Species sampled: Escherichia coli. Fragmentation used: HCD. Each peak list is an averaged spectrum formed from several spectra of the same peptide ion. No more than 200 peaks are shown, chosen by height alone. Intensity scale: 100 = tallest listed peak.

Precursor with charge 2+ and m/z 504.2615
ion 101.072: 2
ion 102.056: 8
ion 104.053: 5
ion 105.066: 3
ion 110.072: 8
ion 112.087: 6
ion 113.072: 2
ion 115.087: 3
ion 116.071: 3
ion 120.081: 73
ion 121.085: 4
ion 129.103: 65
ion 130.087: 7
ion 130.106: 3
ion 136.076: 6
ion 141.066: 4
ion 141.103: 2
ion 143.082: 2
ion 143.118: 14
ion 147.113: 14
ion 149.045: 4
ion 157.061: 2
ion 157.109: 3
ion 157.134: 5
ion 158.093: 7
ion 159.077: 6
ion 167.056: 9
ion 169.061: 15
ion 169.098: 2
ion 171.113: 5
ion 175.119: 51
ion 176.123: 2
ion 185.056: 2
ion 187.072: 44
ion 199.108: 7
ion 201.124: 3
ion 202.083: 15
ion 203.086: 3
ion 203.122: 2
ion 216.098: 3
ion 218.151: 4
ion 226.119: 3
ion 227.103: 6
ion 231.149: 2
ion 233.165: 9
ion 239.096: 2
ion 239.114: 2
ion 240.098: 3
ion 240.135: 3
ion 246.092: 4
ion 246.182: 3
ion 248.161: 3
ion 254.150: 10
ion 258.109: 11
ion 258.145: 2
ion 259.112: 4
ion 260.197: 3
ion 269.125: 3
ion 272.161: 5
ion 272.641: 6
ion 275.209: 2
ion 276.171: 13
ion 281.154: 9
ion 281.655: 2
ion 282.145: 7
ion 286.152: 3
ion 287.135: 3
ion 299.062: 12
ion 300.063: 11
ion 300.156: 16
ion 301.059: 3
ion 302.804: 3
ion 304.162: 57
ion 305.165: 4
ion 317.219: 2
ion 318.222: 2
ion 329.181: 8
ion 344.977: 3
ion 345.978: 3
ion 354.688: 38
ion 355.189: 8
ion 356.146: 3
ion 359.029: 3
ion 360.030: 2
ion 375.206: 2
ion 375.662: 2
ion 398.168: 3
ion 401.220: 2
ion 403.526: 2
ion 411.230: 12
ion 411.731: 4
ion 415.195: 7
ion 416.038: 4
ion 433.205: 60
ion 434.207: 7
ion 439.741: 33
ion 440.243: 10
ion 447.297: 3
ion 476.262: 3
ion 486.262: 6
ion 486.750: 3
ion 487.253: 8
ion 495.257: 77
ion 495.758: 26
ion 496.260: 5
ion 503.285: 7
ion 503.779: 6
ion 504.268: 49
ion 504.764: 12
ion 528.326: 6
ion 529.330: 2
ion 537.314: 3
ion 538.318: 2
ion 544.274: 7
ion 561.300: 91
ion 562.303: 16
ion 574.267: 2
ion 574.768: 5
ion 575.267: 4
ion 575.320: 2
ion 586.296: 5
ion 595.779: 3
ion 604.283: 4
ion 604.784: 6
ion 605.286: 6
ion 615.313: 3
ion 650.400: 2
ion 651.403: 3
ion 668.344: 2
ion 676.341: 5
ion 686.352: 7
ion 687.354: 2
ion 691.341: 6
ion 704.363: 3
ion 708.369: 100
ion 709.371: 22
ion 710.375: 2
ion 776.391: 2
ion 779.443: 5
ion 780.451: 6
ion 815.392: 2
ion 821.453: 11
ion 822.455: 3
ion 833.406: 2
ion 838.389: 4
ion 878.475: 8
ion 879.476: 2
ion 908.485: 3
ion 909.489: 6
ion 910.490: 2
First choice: EGLFKEER (confidence 0.99)
Molecular formula: C44H70N12O15 | Matched intensity: 69% | Bonds covered: 7 of 7 | Residues whose order the peaks leave open: none
Fragment matches:
708.369,y5
561.300,y4
495.257,prec-H2O²⁺
120.081,Imm-F
433.205,y3
304.162,y2
175.119,y1
504.268,prec²⁺
187.072,b2
354.688,y5²⁺
439.741,y7²⁺
495.758,prec-H2O²⁺+i
709.371,y5+i
300.156,b3
562.303,y4+i
169.061,b2-H2O
143.118,internal GL-CO
276.171,internal FK
504.764,prec²⁺+i
411.230,y6²⁺
821.453,y6
440.243,y7²⁺+i
281.154,y4²⁺
878.475,y7
355.189,y5²⁺+i
102.056,a1
686.352,b6-H2O
544.274,y4-NH3
282.145,b3-H2O
434.207,y3+i
158.093,y1-NH3
415.195,y3-H2O
112.087,Imm-R-NH3
691.341,y5-NH3
272.641,y4-NH3²⁺
159.077,a2
496.260,prec-H2O²⁺+2i
171.113,internal GL
272.161,a3
121.085,Imm-F+i
411.731,y6²⁺+i
305.165,y2+i
240.135,internal KE-H2O
704.363,b6
286.152,y2-H2O
287.135,y2-NH3
157.109,y1-H2O
822.455,y6+i
176.123,y1+i
879.476,y7+i
833.406,b7
710.375,y5+2i
258.145,internal KE
687.354,b6-H2O+i
815.392,b7-H2O
575.320,b5
281.655,y4²⁺+i